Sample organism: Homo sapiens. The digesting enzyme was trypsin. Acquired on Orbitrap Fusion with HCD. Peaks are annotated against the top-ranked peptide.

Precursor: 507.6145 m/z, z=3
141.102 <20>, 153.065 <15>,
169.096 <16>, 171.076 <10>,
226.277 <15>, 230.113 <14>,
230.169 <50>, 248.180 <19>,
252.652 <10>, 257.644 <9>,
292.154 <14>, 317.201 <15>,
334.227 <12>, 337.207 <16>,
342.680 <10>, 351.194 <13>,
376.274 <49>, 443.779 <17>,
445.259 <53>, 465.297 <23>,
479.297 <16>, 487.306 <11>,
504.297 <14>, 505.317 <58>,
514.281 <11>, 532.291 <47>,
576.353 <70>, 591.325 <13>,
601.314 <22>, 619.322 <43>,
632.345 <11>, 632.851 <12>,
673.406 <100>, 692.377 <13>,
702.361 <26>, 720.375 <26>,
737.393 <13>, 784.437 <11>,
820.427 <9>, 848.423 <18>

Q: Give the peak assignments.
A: y1 (376.27) | y2 (505.32) | y3 (576.35) | y4 (673.41) | y4 2+ (337.21) | b1 (317.20) | b2 (445.26) | b3 (532.29) | b4 (619.32) | b5 (720.38) | b6 (848.42) | y2-H2O (487.31) | y5-NH3 (784.44) | b3-H2O (514.28) | b4-H2O (601.31) | b5-H2O (702.36) | a3 (504.30) | a4 (591.33) | a5 (692.38) | PA-CO internal (141.10) | PA internal (169.10) | TQ internal (230.11) | cleaved tag (230.17)

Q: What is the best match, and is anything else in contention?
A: [TMT6plex]-SQSSTQPAEK[TMT6plex] (0.99)

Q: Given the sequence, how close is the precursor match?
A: theoretical_mz=507.6155; error=-2.0 ppm.

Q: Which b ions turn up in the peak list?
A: b1, b2, b3, b4, b5 and b6.

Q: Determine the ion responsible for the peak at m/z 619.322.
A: m/z 619.322 corresponds to b4, i.e. the first 4 residues (SQSS), charge 1+.

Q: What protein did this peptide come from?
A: Serine/threonine-protein phosphatase 1 regulatory subunit 10 (PPP1R10, Q96QC0), residues 146 to 155.